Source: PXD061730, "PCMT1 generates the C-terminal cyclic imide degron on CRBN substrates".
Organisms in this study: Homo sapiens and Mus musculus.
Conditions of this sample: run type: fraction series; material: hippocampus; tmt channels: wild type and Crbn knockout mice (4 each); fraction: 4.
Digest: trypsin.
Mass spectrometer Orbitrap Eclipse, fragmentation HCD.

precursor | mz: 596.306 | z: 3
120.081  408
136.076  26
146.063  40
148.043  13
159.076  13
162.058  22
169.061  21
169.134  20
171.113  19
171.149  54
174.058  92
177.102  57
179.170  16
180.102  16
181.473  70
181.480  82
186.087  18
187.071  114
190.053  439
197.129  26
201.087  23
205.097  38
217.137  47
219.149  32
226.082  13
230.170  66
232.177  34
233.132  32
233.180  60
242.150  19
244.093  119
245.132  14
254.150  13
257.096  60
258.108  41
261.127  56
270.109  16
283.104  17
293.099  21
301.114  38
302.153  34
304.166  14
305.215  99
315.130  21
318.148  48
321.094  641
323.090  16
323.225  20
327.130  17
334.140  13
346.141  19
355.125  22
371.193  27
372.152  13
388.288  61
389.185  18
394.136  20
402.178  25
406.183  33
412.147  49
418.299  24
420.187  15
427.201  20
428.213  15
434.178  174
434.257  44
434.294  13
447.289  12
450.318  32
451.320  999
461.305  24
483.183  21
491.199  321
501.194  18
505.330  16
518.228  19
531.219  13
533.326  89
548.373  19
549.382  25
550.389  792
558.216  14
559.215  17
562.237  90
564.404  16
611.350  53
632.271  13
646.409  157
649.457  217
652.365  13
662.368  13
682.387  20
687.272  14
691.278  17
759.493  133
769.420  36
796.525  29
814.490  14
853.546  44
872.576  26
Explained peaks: y1 +K[+304.2071] at 451.320; y2 +V at 550.389; y3 +V at 649.457; y4 +F at 796.525; y5 +G at 853.546; b1 +[+42.0106]-M[+15.9949] at 190.053; b2 +M at 321.094; b3 +L at 434.178; b4 +G at 491.199; b5 +A at 562.237; b6 +E at 691.278; y1-17 at 434.294; b2-64 at 257.096; b4-64 at 427.201; a1 at 162.058; a2 at 293.099; a3 at 406.183; internal EG-28 at 159.076; internal EG-18 at 169.061; internal LG at 171.113; internal GF-28 at 177.102; internal EG at 187.071; internal AE at 201.087; internal GF at 205.097; internal ML-28 at 217.137; internal EGG-18 at 226.082; internal LGA at 242.150; internal EGG at 244.093; internal ML at 245.132; internal GAE at 258.108; internal GGEG at 301.114; internal MLG at 302.153; internal GFV at 304.166; internal GAEG at 315.130; internal EGF at 334.140; internal LGAE at 371.193; imm F at 120.081; whole tag at 305.215
Match: [+42.0106]-M[+15.9949]MLGAEGGEGFVVK[+304.2071] (confidence 65%); or [+42.0106]-MM[+15.9949]LGAEGGEGFVVK[+304.2071] (confidence 30%)
Protein: Heterogeneous nuclear ribonucleoprotein H (Hnrnph1, O35737)
Measured neutral mass: 1785.896 Da